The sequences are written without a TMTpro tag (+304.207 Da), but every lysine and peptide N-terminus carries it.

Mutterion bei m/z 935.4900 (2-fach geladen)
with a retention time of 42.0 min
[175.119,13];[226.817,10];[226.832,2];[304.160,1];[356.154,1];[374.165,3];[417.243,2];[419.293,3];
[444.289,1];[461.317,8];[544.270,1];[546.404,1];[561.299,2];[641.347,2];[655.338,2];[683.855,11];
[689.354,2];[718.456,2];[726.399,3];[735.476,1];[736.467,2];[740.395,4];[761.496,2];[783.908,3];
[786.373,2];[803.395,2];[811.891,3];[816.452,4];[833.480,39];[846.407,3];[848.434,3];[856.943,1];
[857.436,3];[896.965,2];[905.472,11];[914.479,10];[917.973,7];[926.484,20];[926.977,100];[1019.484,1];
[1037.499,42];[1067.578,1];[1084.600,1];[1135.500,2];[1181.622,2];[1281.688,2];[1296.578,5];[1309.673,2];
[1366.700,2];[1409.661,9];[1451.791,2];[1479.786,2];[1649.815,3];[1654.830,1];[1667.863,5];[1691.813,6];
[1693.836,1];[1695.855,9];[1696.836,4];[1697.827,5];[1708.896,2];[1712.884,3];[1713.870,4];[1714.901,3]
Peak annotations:
mz,ion
175.119,y1
304.160,y2
561.299,y5
689.354,y6
803.395,y7
1037.499,y9
1296.578,y12
1409.661,y13
461.317,b1
718.456,b4
833.480,b5
1067.578,b7
1181.622,b8
1309.673,b9
655.338,b9(2+)
1366.700,b10
683.855,b10(2+)
1479.786,b11
740.395,b11(2+)
783.908,b12(2+)
1695.855,b13
848.434,b13(2+)
374.165,y3-NH3
544.270,y5-NH3
786.373,y7-NH3
1019.484,y9-H2O
1135.500,y10-NH3
816.452,b5-NH3
546.404,a2
1281.688,a9
1451.791,a11
1667.863,a13
926.484,precursor-H2O(2+)
926.977,precursor-NH3(2+)
Putative peptide: RIGSDAYNQGLSER
Confidence: 99%
Mods: only the fixed ones
Formula: C72[13C]7H129N23[15N]2O27
Theoretical neutral mass: 1868.9665 Da
Matched intensity: 75%
Backbone bonds with an ion: 11 of 13
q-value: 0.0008
Peptide ends: one end was not made by the enzyme
Residues whose order the peaks leave open: G3-S4, A6-Y7

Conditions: Enzymatic digestion was performed using trypsin. Recorded on Orbitrap Fusion Lumos.